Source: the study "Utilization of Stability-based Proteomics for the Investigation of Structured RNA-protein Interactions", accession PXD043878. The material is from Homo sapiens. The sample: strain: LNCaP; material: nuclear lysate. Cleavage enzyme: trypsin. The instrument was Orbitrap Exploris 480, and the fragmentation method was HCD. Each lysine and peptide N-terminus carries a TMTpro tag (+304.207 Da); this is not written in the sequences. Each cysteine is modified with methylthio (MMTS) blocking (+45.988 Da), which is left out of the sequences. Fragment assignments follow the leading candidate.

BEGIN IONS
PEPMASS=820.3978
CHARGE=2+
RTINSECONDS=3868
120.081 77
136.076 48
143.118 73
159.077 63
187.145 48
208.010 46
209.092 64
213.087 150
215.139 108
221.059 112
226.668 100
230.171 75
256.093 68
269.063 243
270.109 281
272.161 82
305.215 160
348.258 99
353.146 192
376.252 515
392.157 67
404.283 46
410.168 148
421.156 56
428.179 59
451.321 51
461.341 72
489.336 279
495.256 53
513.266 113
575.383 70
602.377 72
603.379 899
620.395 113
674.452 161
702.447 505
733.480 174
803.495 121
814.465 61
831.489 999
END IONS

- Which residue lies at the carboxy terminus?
  Cysteine (C)

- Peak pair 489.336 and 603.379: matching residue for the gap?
  A residue mass of 114.043, that of asparagine (N), matches the observed gap of 114.043.

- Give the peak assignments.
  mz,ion
269.063,y2+ +TC
376.252,b1+ +A
489.336,b2+ +L
603.379,b3+ +N
702.447,b4+ +V
831.489,b5+ +E
421.156,y4-H2O+
814.465,b5-NH3+
348.258,a1+
461.341,a2+
575.383,a3+
674.452,a4+
803.495,a5+
159.077,int(GT)
187.145,int(LT-CO)
213.087,int(PD)
215.139,int(LT)
270.109,int(PDG)
272.161,int(TGL)
428.179,int(PDGTG)
305.215,tag ion

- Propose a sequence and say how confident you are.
  ALNVEPDGTGLTC - 99%

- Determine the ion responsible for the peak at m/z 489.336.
  That peak, m/z 489.336, is b2+: the first 2 residues (AL), charge 1+.

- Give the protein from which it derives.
  Peroxiredoxin-5, mitochondrial (PRDX5, P30044), residues 192 to 204.

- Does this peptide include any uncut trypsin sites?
  The peptide contains none.